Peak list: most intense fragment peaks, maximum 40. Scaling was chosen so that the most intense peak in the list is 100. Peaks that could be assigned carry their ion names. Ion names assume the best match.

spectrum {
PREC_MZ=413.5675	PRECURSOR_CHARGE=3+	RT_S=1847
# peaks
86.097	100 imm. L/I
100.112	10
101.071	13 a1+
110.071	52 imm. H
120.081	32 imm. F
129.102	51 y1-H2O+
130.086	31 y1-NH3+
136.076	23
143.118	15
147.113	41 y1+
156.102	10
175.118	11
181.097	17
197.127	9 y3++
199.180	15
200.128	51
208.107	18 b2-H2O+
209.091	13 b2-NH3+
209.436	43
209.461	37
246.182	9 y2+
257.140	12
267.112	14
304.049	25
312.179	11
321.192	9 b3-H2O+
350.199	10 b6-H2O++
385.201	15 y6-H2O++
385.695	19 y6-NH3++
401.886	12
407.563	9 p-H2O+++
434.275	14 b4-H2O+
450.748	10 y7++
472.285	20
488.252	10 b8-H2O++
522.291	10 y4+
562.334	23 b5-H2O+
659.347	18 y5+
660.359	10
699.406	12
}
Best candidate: QPLLQHEFVK
Probability: 99%
PTMs: none
Elemental formula: C58H91N15O15
Monoisotopic mass: 1237.6819 Da
Cleavages seen: 6 of 9
Precursor neutral mass: 1237.681 Da
Residues whose order the peaks leave open: Q1-L3, L4-Q5

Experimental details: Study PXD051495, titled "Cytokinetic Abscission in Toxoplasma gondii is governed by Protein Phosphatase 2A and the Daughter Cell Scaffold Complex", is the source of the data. Species sampled: Toxoplasma gondii. The digest was prepared with trypsin. These spectra were measured on Q Exactive HF.